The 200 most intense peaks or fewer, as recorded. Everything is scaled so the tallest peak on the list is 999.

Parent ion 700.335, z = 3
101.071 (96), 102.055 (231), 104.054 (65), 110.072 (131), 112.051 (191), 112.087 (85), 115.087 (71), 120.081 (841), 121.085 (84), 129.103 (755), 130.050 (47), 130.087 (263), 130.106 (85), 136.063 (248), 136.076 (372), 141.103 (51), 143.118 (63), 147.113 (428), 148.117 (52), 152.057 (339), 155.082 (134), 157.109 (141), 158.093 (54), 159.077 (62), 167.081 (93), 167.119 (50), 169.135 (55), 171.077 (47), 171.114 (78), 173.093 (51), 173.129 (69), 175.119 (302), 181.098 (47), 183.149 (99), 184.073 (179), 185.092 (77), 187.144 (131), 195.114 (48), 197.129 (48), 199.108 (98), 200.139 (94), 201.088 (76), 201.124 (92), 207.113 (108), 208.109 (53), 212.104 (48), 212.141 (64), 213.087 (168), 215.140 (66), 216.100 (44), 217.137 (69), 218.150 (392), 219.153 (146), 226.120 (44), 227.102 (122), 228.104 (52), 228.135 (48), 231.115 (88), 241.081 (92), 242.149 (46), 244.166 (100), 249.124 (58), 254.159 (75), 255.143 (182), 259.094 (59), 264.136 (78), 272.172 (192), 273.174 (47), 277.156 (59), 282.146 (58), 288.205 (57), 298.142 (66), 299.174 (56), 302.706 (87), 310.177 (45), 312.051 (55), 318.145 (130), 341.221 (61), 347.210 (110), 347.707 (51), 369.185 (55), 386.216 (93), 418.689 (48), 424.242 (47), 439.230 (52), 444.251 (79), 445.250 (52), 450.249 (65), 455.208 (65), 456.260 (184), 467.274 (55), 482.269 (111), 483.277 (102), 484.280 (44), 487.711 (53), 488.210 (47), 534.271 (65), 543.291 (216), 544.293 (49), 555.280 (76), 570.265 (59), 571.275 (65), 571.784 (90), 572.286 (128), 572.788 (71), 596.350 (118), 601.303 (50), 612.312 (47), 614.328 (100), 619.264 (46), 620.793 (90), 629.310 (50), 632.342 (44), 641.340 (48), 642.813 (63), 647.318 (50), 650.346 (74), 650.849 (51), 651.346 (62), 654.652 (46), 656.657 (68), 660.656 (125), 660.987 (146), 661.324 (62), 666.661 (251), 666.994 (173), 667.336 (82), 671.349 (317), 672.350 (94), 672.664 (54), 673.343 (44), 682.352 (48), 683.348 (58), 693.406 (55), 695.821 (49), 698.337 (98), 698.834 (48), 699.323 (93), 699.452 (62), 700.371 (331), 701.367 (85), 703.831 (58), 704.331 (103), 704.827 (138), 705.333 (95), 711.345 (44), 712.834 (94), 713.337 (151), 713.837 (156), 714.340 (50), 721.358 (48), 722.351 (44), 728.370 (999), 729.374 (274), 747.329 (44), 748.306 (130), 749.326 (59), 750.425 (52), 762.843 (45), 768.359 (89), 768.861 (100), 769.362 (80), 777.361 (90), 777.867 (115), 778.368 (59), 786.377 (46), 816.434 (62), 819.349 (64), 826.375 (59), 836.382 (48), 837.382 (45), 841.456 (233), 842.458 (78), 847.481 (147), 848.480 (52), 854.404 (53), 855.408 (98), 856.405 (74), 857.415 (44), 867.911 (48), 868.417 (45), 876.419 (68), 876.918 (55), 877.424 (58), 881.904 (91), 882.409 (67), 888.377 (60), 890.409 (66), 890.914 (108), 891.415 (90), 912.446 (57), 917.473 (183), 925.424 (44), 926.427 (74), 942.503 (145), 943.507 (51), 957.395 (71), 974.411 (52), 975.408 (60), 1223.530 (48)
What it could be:
1. QRS[Phospho]IAEASSFTLGGASPSPR [85%]
2. another sequence or form [15%]
Modifications: phosphorylation on S3
Formula: C85H140N27O33P
Calculated monoisotopic mass: 2097.9844 Da
Explained intensity: 27%
Backbone bonds with an ion: 10 of 19
Residues the ladder does not order: Q1-A7, S8-F10, P17-S18
Labelled peaks: 175.119 [y1]; 272.172 [y2]; 456.260 [y4]; 543.291 [y5]; 614.328 [y6]; 671.349 [y7]; 728.370 [y8]; 841.456 [y9]; 942.503 [y10]; 418.689 [b7^2]; 157.109 [y1-H2O]; 158.093 [y1-NH3]; 255.143 [y2-NH3]; 439.230 [y4-NH3]; 711.345 [y8-NH3]; 467.274 [b4-H3PO4]; 619.264 [b5-NH3]; 748.306 [b6-NH3]; 819.349 [b7-NH3]; 101.071 [a1]; 216.100 [int(GAS)]; 228.135 [int(LGG)]; 264.136 [int(PSP-H2O)]; 282.146 [int(PSP)]; 299.174 [int(LGGA)]; 102.055 [immonium E]; 112.087 [immonium R-NH3]; 120.081 [immonium F]; 121.085 [immonium F iso1]; 273.174 [y2 iso1]; 544.293 [y5 iso1]; 672.350 [y7 iso1]; 729.374 [y8 iso1]; 842.458 [y9 iso1]; 943.507 [y10 iso1]

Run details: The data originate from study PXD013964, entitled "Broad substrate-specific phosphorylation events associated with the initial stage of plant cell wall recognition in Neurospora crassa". Sample species: Neurospora crassa. Conditions of this sample: strain: FGSC 2489; genotype: wild type; medium: Vogel's salts, pre-grown on 2% sucrose; treatment: D-xylose; dose: 2 mM; time: 2 minute; extract: IMAC phosphopeptide enrichment. Proteins were cut into peptides with trypsin. Tandem mass spectra were obtained on Q Exactive.